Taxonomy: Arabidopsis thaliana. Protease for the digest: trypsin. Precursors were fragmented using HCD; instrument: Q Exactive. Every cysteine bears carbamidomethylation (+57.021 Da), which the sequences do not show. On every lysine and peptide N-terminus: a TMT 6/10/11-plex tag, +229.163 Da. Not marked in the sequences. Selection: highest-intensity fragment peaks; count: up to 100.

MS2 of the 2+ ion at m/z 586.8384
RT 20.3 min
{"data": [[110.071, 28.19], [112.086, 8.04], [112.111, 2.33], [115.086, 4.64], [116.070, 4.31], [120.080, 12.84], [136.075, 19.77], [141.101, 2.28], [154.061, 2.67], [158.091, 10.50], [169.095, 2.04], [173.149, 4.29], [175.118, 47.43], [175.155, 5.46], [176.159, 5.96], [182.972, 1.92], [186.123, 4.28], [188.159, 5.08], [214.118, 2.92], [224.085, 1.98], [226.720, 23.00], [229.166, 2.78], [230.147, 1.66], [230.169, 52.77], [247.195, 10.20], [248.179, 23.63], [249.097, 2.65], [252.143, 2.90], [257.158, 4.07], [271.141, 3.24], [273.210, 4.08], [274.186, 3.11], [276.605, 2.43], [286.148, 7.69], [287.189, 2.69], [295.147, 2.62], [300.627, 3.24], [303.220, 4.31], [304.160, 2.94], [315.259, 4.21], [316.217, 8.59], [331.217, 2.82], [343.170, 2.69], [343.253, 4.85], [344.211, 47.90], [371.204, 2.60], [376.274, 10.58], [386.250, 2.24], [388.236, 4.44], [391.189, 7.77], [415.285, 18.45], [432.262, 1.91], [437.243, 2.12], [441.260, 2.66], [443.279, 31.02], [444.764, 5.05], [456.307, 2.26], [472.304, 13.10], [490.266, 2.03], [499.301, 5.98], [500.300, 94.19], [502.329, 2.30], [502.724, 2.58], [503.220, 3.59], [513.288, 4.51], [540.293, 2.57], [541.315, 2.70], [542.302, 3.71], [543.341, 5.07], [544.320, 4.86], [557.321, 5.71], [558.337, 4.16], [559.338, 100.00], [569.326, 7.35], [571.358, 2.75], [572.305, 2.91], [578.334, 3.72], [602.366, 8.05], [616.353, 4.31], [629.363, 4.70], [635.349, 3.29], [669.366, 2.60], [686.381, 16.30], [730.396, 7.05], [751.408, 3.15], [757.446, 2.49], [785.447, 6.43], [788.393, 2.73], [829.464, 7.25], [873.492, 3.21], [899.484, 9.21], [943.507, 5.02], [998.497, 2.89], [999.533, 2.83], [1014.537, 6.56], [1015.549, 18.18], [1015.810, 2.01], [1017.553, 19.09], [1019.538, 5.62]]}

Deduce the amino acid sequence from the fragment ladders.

The precursor ion at m/z 586.8384 carries charge 2+, so its neutral mass is 1171.662 Da.

y-ion ladder, read starting at the C-terminus, from H2O plus a proton (19.018):
y1 175.118: +156.100 = R
y2 274.186: +99.068 = V
y(n) 544.320: +270.134 = maybe N + R; order not shown
y(n) 730.396: +186.076 = W
y(n) 829.464: +99.068 = V
Spacing between the final y ion and MH+: 343.21 = N with the terminal +229.16

Start at 1.007 (a proton) and follow the b series from the N-terminus:
b1 344.211: +343.204 = N with the terminal +229.16
b2 443.279: +99.068 = V
b3 629.363: +186.084 = W
b4 686.381: +57.018 = G
b5 785.447: +99.066 = V
b6 899.484: +114.037 = N
MH+ minus water minus the last b ion: 255.17 = maybe R + V; order not shown

The matching peptide is NVWGVNVR; 1171.666 Da is its calculated mass.

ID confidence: very strong, 99%
Matched peaks:
imm. R-17 112.086
y1-17 158.091
y1 175.118
tag ion 230.169
y2-17 257.158
internal GVN 271.141
y2 274.186
a1 316.217
internal VWG 343.170
b1 344.211
y3-17 371.204
a2 415.285
b2 443.279
y5 544.320
b3 629.363
b4 686.381
y6 730.396
a5 757.446
b5 785.447
y7 829.464
b6 899.484